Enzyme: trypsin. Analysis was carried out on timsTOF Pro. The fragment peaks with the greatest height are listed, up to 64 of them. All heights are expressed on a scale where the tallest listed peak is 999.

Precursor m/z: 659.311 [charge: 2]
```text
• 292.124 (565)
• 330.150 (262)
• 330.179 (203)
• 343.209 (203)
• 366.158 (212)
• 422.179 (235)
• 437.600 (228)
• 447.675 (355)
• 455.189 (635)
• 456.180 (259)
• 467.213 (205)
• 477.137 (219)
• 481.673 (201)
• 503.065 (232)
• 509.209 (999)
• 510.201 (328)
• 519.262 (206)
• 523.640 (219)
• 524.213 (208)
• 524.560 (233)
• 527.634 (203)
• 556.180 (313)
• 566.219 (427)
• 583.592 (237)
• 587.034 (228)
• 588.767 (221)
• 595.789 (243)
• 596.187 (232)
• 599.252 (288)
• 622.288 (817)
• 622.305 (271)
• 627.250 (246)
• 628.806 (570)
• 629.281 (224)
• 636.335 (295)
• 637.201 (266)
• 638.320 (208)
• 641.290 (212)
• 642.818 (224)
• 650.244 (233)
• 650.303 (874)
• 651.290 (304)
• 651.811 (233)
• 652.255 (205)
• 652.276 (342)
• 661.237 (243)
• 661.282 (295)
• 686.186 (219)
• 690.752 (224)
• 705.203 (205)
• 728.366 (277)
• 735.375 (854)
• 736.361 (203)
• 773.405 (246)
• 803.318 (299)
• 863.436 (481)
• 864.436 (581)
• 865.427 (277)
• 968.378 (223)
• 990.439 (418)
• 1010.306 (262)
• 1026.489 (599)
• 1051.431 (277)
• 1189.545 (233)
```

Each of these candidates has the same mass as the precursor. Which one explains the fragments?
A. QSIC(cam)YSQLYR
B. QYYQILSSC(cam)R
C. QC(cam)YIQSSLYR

Option B, QYYQILSSC(cam)R.

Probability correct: 99%
Labelled peaks:
y4: 509.209
p-H2O++: 650.303
y6: 735.375
b3: 455.189
y8: 1026.489
b2: 292.124
y7: 863.436
b4-NH3: 566.219
y5: 622.305
y3: 422.179
y9: 1189.545